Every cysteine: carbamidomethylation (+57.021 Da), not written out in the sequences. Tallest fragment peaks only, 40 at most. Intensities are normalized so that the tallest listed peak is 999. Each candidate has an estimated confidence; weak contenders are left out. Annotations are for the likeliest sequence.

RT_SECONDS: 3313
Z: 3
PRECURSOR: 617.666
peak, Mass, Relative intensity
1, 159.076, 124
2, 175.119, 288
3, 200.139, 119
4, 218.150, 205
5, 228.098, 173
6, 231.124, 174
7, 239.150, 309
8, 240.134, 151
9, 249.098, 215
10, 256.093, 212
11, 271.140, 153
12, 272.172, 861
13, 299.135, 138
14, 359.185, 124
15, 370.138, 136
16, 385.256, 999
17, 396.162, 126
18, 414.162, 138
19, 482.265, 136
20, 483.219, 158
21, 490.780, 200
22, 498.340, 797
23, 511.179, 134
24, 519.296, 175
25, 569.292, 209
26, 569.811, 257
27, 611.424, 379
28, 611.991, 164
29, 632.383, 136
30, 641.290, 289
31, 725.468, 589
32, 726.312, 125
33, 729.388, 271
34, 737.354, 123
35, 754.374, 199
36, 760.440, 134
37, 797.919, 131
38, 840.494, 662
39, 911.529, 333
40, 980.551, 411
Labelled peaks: 218.150 [y2]; 519.296 [y5]; 632.383 [y6]; 760.440 [y7]; 729.388 [y13^2]; 797.919 [y14^2]; 200.139 [y2-H2O]; 239.150 [b2-H2O]; 240.134 [b2-NH3]; 359.185 [b6-NH3^2]; 611.991 [parent-NH3^3]
Proposed sequence: QKHPDKDLEQLMGIAK
Posterior probability: 0.90
Alternatives: nothing close
PTMs: none | Elemental formula: C80H135N23O25S | Theoretical neutral mass: 1849.9720 Da | Share of listed intensity explained: 18% | Cleavages seen: 6 of 15 | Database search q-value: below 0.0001 | Neutral mass: 1849.976 Da | Residues whose order the peaks leave open: Q1-K2, P4-E9, M12-I14, A15-K16

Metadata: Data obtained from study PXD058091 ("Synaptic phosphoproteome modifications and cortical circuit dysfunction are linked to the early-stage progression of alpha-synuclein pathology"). The sample material stems from Mus musculus. Sample details: strain: C57; material: sensorimotor cortex homogenate; treatment: alpha-synuclein preformed fibrils; time: 3 months post-injection; extract: phosphopeptide enrichment (PolyMAC). Proteins were cut into peptides with trypsin. The peptide ions were fragmented by HCD; the mass spectrometer was Orbitrap Fusion Lumos.